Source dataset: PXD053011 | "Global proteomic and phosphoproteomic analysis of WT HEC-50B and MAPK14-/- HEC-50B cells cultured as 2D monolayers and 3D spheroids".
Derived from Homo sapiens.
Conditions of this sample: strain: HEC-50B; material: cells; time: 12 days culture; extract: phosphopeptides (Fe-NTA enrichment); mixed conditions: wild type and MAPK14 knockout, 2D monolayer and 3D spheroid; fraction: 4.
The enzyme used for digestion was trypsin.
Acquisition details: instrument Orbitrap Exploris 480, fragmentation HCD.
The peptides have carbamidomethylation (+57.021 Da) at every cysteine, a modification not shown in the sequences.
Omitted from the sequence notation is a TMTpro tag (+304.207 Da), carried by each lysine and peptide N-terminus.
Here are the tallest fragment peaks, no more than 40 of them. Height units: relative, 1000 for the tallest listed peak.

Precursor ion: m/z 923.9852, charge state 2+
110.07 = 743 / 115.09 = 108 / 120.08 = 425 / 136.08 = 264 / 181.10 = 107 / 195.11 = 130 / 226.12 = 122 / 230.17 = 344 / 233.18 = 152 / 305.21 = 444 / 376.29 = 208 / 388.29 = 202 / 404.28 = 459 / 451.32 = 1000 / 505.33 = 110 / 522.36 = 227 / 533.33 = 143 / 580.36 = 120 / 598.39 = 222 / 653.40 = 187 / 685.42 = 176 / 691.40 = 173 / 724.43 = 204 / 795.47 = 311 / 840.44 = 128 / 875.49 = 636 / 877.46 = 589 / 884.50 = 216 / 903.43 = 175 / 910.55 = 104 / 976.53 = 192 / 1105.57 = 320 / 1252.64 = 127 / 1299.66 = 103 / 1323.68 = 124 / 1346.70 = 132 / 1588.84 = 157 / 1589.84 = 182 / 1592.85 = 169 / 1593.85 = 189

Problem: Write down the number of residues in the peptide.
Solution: Number of residues: 10.

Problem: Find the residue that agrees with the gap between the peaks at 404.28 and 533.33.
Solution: They sit 129.05 apart, and that matches glutamate (E) (residue mass 129.04).

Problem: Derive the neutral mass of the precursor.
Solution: First m/z − 1.00728, then × 2: 1845.956 Da.

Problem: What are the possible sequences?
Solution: VESGYFS[Phospho]LEK (highly likely, 85%)

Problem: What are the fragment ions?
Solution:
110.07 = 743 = ? / 115.09 = 108 = ? / 120.08 = 425 = imm F / 136.08 = 264 = imm Y / 181.10 = 107 = ? / 195.11 = 130 = ? / 226.12 = 122 = ? / 230.17 = 344 = ? / 233.18 = 152 = ? / 305.21 = 444 = whole tag / 376.29 = 208 = a(1) / 388.29 = 202 = ? / 404.28 = 459 = b(1) / 451.32 = 1000 = y(1) / 505.33 = 110 = a(2) / 522.36 = 227 = ? / 533.33 = 143 = b(2) / 580.36 = 120 = y(2) / 598.39 = 222 = ? / 653.40 = 187 = ? / 685.42 = 176 = ? / 691.40 = 173 = ? / 724.43 = 204 = ? / 795.47 = 311 = ? / 840.44 = 128 = b(5) / 875.49 = 636 = ? / 877.46 = 589 = ? / 884.50 = 216 = ? / 903.43 = 175 = ? / 910.55 = 104 = ? / 976.53 = 192 = ? / 1105.57 = 320 = ? / 1252.64 = 127 = ? / 1299.66 = 103 = ? / 1323.68 = 124 = ? / 1346.70 = 132 = ? / 1588.84 = 157 = ? / 1589.84 = 182 = ? / 1592.85 = 169 = ? / 1593.85 = 189 = ?